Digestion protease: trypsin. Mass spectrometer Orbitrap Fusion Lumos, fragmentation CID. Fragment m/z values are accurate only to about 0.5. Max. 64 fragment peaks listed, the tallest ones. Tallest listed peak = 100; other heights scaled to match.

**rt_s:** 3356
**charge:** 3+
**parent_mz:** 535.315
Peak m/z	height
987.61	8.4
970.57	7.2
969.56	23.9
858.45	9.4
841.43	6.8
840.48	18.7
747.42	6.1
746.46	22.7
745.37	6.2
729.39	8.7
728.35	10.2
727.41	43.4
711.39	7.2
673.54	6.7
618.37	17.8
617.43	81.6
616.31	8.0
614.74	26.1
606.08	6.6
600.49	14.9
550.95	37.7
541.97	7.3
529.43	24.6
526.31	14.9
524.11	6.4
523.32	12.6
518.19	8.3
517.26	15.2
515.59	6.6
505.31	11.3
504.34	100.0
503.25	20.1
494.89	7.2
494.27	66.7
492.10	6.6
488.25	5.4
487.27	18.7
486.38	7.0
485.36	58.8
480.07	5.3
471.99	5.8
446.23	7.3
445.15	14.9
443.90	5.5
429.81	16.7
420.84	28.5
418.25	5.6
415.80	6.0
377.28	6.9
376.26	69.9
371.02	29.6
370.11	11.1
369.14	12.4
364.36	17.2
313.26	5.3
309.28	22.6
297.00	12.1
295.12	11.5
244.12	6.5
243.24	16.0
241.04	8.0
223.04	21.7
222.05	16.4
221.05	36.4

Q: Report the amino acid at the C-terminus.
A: K (lysine).

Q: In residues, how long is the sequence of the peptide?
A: Peptide length = 9 residues.

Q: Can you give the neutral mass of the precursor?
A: Computed: 1602.923 Da. Method: (m/z − 1.00728) × 3.

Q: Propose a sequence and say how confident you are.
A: EEEK[TMT6plex]LELQK[TMT6plex] (near certain, 99%)

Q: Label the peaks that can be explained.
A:
m/z 376.26: y1+
m/z 504.34: y2+
m/z 617.43: y3+
m/z 309.28: y3++
m/z 746.46: y4+
m/z 673.54: y7++
m/z 745.37: b4+
m/z 858.45: b5+
m/z 429.81: b5++
m/z 987.61: b6+
m/z 494.27: b6++
m/z 550.95: b7++
m/z 614.74: b8++
m/z 487.27: y2-NH3+
m/z 241.04: b2-H2O+
m/z 727.41: b4-H2O+
m/z 364.36: b4-H2O++
m/z 840.48: b5-H2O+
m/z 420.84: b5-H2O++
m/z 969.56: b6-H2O+
m/z 485.36: b6-H2O++
m/z 541.97: b7-H2O++
m/z 529.43: precursor-H2O+++
m/z 377.28: y1+ iso1
m/z 488.25: y2-NH3+ iso1
m/z 505.31: y2+ iso1
m/z 618.37: y3+ iso1
m/z 728.35: b4-H2O+ iso1
m/z 747.42: y4+ iso1
m/z 841.43: b5-H2O+ iso1
m/z 970.57: b6-H2O+ iso1

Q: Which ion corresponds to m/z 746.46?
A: The ion y4+ accounts for m/z 746.46: the last 4 residues (ELQK), charge 1+.